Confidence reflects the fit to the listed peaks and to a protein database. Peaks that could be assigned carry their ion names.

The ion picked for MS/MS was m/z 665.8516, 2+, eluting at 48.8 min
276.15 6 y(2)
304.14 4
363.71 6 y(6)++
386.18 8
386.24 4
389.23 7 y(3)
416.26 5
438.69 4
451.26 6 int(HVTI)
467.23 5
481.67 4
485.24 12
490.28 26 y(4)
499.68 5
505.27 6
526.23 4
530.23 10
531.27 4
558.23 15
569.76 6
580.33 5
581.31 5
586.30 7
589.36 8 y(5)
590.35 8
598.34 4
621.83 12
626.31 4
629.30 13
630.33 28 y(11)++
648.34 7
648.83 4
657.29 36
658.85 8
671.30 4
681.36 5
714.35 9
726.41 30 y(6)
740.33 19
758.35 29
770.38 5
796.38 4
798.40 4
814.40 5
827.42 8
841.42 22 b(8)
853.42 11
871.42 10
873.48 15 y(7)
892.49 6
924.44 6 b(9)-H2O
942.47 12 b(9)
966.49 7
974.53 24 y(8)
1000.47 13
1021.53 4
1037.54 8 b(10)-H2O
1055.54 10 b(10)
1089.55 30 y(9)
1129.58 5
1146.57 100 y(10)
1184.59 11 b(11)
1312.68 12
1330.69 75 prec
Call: ALGDTFHVTIEK 99%
Mods: none; Monoisotopic mass: 1329.6929 Da; Share of listed intensity explained: 54%; Cleavages seen: 11 of 11; Protein: Activated leukocyte cell adhesion molecule a (alcama, A0A8C9ZL57)

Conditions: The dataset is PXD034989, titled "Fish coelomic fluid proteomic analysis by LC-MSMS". The protease here was trypsin. Instrument for these spectra: timsTOF Pro.